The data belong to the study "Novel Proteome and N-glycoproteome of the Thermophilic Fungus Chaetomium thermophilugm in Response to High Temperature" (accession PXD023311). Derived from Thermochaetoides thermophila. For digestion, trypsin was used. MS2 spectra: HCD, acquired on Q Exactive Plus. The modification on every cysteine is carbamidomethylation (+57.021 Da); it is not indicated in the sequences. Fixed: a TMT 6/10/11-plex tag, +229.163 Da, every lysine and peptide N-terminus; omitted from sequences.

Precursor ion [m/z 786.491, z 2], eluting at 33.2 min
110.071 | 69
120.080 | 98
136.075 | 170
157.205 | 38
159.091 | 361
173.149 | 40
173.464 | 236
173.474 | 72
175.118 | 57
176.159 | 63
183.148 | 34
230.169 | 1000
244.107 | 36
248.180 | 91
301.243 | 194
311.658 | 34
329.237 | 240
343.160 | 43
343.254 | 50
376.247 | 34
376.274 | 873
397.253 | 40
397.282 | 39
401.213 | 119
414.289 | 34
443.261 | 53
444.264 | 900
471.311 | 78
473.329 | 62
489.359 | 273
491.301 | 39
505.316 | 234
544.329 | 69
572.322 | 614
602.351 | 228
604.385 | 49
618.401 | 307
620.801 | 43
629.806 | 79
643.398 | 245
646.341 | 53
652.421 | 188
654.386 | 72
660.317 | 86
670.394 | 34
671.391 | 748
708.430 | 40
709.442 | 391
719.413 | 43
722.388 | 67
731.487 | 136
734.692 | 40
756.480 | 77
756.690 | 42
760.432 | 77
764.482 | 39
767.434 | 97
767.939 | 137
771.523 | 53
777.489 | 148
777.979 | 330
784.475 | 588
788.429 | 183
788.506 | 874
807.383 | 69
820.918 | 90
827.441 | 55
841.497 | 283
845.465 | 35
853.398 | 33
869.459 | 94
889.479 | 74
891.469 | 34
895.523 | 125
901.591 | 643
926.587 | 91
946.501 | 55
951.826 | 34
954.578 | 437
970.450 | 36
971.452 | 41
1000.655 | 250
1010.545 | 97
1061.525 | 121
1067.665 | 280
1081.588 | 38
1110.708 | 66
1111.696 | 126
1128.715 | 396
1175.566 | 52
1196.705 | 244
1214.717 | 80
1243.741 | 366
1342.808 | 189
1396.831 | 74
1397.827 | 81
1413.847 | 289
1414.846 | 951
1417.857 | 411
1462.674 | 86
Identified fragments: 376.274 = y1; 505.316 = y2; 618.401 = y3; 731.487 = y4; 788.506 = y5; 901.591 = y6; 1000.655 = y7; 1128.715 = y8; 1243.741 = y9; 329.237 = b1; 444.264 = b2; 572.322 = b3; 671.391 = b4; 784.475 = b5; 841.497 = b6; 954.578 = b7; 1067.665 = b8; 1196.705 = b9; 1110.708 = y8-H2O; 1111.696 = y8-NH3; 301.243 = a1; 544.329 = a3; 643.398 = a4; 756.480 = a5; 926.587 = a7; 777.489 = parent-H2O^2+; 777.979 = parent-NH3^2+; 343.160 = DQV internal; 397.282 = IGLL internal; 230.169 = tag ion
Plausible peptides:
1. VDQVIGLLEK, 99%
PTMs: only the fixed ones | Monoisotopic mass: 1570.9700 Da | Cleavages seen: 9 of 9 | Stretches of unproven order: none